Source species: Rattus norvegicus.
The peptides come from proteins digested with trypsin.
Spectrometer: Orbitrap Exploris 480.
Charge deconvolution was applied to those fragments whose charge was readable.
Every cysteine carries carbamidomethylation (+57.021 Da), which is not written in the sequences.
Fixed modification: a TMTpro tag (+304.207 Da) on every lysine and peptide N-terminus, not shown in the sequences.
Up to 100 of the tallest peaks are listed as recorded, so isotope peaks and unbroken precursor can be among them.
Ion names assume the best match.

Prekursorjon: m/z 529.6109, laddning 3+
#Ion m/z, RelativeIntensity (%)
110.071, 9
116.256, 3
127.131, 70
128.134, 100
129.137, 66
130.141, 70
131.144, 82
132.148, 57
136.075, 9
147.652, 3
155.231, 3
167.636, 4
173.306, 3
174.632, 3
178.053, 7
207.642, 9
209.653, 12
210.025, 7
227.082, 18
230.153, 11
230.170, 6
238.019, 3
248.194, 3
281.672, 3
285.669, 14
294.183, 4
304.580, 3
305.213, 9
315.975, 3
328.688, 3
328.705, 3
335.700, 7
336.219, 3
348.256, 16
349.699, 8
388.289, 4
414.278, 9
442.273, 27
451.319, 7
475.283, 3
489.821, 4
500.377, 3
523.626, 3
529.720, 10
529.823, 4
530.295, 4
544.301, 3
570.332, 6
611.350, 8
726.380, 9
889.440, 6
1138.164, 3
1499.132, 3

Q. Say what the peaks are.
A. 110.07 is immonium H; 127.13 is tag reporter; 128.13 is tag reporter; 129.14 is tag reporter; 130.14 is tag reporter; 131.14 is tag reporter; 132.15 is tag reporter; 136.08 is immonium Y; 285.67 is b2 2+; 305.21 is intact tag; 349.70 is b3 2+; 414.28 is a1; 442.27 is b1; 451.32 is y1; 570.33 is b2; 611.35 is y2; 726.38 is y3; 889.44 is y4

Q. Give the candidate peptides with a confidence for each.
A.
- HQQYDCK [0.99]

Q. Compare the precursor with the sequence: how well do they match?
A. Theoretical m/z = 529.6129, thus error = -3.7 ppm.

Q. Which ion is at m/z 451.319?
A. That's y1 at m/z 451.319, in other words the last residue (K), charge 1+.

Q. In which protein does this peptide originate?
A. Active breakpoint cluster region-related protein (Abr, A0A0G2JTR4), residues 341 to 347.